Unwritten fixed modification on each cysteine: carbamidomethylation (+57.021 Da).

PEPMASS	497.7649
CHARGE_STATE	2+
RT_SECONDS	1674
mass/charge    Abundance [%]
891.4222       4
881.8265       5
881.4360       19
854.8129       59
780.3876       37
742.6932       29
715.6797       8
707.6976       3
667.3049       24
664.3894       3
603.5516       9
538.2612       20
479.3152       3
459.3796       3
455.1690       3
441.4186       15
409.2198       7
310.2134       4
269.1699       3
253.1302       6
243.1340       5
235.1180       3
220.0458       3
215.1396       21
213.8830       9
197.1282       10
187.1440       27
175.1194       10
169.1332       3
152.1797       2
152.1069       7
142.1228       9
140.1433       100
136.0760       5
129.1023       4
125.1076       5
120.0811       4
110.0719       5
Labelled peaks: 136.0760 immonium Y; 175.1194 y1; 187.1440 a2; 197.1282 b2-H2O; 215.1396 b2; 310.2134 b3-H2O; 409.2198 y3; 538.2612 y4; 667.3049 y5; 780.3876 y6; 881.4360 y7
Proposed peptide: LTLEEAYR, probability 99%
Calculated monoisotopic mass: 993.5131 Da; Error: +2.1 ppm; Intensity explained: 37%; Cleavages seen: 6 of 7; Source protein: CDK5 regulatory subunit-associated protein 2 (CDK5RAP2, Q96SN8); Precursor neutral mass: 993.515 Da; Order taken from the database: A6-Y7

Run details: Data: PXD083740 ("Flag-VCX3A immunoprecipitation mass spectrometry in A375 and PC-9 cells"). Organism(s): Homo sapiens. The sample: material: nuclear extract; genotype: doxycycline-inducible 3xFlag-VCX3A; extract: anti-Flag immunoprecipitate. Protease used: trypsin. MS instrument: Q Exactive HF | fragmentation: HCD.